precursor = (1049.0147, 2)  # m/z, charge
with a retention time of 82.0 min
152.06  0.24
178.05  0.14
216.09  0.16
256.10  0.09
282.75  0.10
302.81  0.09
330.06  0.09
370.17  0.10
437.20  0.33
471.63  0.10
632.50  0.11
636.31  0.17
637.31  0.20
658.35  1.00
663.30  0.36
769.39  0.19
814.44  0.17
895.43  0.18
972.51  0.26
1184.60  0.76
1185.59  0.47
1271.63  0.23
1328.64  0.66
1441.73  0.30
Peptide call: AAGSGPSQLGSPDSAGVPESVAR, high, 90%
Modifications: none | Calculated mass: 2096.0134 Da | Explained intensity: 62% | Cleavages seen: 7 of 22 | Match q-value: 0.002 | Protein's organism: Staphylococcus aureus | Measured neutral mass: 2096.015 Da | Termini: one end was not made by the enzyme | Order not fixed by the main ion series: A1-Q8, P12-D13, S14-A15, G16-V17, P18-R23
Fragment annotation: [(658.35, "y6"), (814.44, "y8"), (972.51, "y10"), (1184.60, "y12"), (1271.63, "y13"), (636.31, "y13++"), (1328.64, "y14"), (1441.73, "y15"), (769.39, "b9"), (895.43, "b11-H2O"), (370.17, "int GPSQ")]

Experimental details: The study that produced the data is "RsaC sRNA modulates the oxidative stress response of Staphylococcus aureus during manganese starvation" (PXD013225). Derived from Staphylococcus aureus. Sample conditions: material: cytoplasmic proteins; method: label-free nanoLC-MS/MS. The peptides result from digestion with trypsin.